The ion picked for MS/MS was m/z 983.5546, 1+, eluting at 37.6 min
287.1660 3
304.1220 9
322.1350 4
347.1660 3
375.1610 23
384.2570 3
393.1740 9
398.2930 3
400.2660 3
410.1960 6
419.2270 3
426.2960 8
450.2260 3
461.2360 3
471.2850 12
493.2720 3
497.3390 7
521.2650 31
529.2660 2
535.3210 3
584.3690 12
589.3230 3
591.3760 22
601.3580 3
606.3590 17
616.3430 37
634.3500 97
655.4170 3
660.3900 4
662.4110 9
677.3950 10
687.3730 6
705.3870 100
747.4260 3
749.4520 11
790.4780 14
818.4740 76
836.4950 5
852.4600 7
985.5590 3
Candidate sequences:
#1 AYSAKIALF [very high]
Modifications: none; Elemental formula: C48H74N10O12; Theoretical neutral mass: 982.5488 Da; Bond coverage: 7 of 8; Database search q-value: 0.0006; Protein: Dihydropyrimidine dehydrogenase [NADP(+)] (DPYD, Q12882); Position in protein: 185-193; Organism: Homo sapiens; Precursor neutral mass: 982.547 Da; Order not shown by the fragments: A1-Y2
Interpreted peaks:
SAK internal 287.17
b3+ 322.14
b4-H2O+ 375.16
AKIA internal 384.26
b4+ 393.17
YSAK internal 450.23
a5+ 493.27
b5+ 521.27
y5+ 591.38
a6+ 606.36
b6-H2O+ 616.34
b6+ 634.35
y6+ 662.41
a7+ 677.40
b7-H2O+ 687.37
b7+ 705.39
y7+ 749.45
a8+ 790.48
b8+ 818.47

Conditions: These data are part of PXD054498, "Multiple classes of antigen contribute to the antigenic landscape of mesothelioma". The sample is from Homo sapiens. Recorded for this sample: material: pleural effusion cells; clinical group: epithelioid malignant pleural mesothelioma; extract: HLA class I peptides (W6/32 immunoprecipitation). Which protease was used? None; the peptides were measured undigested. Spectra were acquired on Bruker Daltonics timsTOF series.